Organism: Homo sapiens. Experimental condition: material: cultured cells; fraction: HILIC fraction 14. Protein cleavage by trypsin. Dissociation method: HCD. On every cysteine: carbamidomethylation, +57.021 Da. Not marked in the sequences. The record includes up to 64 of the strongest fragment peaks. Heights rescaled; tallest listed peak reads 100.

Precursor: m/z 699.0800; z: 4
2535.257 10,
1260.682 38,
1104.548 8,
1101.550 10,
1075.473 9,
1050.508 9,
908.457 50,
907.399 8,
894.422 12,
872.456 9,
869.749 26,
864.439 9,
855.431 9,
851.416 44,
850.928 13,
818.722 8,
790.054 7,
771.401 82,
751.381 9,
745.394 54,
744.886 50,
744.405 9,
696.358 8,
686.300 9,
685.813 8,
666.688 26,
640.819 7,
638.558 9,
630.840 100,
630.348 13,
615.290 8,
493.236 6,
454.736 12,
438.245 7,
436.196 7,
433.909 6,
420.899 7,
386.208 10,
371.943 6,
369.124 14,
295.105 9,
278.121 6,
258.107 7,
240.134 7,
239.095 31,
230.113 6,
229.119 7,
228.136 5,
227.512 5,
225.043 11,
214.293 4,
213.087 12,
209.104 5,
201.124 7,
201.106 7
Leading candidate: GQ(deam)GPSAEAHEGAPDPMPAALHPEEVAAR
Probability: 55%
Not ruled out: GQGPSAEAHEGAPDPMPAALHPEEVAAR at M+1 (35%)
Either deamidation, or the instrument picked a heavier isotope.
From protein: Ribonucleoprotein PTB-binding 2 (RAVER2, Q9HCJ3)
Organism: Homo sapiens
Observed mass: 2792.291 Da
Ions assigned, assuming the first: 201.124 internal EV-CO, 209.104 internal AH, 213.087 internal PD, 229.119 internal EV, 240.134 internal PAA, 258.107 internal EGA, 386.208 y7++, 420.899 y12+++, 454.736 y8++, 630.840 y12++, 696.358 y13++, 744.886 y14++, 745.394 y14++ isotope, 771.401 y7, 850.928 y16++, 869.749 y26+++, 908.457 y8, 1260.682 y12